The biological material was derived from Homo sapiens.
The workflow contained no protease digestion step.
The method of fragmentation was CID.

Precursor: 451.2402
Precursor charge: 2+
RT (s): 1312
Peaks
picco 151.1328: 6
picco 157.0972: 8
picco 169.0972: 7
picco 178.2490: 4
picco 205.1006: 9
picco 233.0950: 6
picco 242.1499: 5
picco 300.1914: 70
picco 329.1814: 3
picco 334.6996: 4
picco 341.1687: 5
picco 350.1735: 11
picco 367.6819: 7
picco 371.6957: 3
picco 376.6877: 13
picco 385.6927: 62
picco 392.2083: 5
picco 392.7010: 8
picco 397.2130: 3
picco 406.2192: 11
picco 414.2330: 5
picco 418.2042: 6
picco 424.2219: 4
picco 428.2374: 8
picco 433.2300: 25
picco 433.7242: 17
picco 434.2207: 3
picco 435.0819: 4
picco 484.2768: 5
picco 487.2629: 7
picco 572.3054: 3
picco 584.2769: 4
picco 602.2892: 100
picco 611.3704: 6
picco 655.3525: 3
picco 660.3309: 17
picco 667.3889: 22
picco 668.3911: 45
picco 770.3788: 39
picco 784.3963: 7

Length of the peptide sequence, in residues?
Peptide length = 9 residues.

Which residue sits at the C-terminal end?
Residue: leucine or isoleucine (L/I).

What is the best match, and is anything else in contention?
SRSSPSPAL
ID confidence: near certain

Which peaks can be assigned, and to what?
{"PA internal": 169.10, "y3": 300.19, "b7-18^2+": 341.17, "b7^2+": 350.17, "b8-18^2+": 376.69, "b8^2+": 385.69, "b4": 418.20, "y5": 484.28, "b6-18": 584.28, "b6": 602.29, "b8": 770.38}

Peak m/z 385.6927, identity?
m/z 385.6927 is identified as b8^2+, representing the first 8 residues (SRSSPSPA), charge 2+.